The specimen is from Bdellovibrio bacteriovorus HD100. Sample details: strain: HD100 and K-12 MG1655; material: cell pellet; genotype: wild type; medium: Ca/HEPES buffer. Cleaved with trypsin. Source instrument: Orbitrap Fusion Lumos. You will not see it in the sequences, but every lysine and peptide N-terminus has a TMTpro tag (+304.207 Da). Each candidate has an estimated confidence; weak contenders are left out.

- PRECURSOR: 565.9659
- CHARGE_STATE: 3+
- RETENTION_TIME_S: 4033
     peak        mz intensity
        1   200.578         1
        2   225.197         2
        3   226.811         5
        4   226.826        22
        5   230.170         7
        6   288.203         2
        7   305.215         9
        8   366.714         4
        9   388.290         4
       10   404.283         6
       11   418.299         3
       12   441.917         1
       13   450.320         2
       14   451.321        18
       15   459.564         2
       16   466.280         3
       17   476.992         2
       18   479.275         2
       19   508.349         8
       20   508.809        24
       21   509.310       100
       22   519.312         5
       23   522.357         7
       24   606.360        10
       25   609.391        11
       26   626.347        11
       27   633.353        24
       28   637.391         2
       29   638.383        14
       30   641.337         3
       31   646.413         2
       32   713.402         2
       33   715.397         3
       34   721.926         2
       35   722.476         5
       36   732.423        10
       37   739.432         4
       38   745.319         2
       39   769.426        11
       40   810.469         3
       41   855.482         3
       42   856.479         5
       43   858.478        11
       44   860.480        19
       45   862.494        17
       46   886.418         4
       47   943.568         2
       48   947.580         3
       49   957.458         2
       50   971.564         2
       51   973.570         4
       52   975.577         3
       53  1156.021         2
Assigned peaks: 288.203 (y2) | 641.337 (y5) | 886.418 (y7) | 957.458 (y8) | 479.275 (b2) | 626.347 (b3) | 739.432 (b4) | 810.469 (b5) | 305.215 (tag ion)
Hits:
1. SSFLANMSHEIR (confidence 90%)
Modifications: only the fixed ones
Chemical formula: C67[13C]7H119N19[15N]2O22S
Intensity explained: 9%
Bond coverage: 6 of 11
Precursor neutral mass: 1694.876 Da